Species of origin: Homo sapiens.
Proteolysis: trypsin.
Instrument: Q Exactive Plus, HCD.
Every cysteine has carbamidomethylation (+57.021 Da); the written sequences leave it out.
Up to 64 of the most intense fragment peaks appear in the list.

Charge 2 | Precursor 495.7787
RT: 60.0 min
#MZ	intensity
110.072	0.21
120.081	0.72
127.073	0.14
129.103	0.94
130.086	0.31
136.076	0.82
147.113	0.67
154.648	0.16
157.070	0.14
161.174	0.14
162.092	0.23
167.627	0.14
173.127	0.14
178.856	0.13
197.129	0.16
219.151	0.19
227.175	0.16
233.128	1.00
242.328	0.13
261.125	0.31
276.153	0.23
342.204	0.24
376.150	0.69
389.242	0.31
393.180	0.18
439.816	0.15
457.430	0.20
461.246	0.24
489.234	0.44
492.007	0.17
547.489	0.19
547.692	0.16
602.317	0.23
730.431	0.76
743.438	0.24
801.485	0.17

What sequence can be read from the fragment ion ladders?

The precursor at m/z 495.7787 with charge 2+ has a neutral mass of 989.543 Da.

y ions read from the C-terminal end; the starting point is water plus a proton (19.018):
y1 147.113: +128.095 = K
y2 276.153: +129.040 = E
y3 389.242: +113.089 = L/I
y 730.431: +341.189 = residues not identified by this step
y 801.485: +71.054 = A
Last y -> MH+ (whole peptide): 189.07 = Y with the terminal +26.02

b ions: N-terminus first, starting mass one proton (1.007):
b2 261.125: +260.118 = perhaps L/I + M(+15.99), or P + Y (order unknown)
b3 376.150: +115.025 = D
b4 489.234: +113.084 = L/I
b5 602.317: +113.083 = L/I
Step from the last b ion to MH+ less water: 370.22 = residues not identified by this step

Peptide match [Delta:H(2)C(2)]-YADLLLEK; calc. mass 989.543 Da. Telling L from I takes more than these masses.

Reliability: 0.90
Fragment assignments:
147.113	y1
276.153	y2
389.242	y3
730.431	y6
801.485	y7
261.125	b2
376.150	b3
489.234	b4
602.317	b5
129.103	y1-H2O
130.086	y1-NH3
162.092	a1
233.128	a2
227.175	int. LL
342.204	int. DLL
136.076	imm(Y)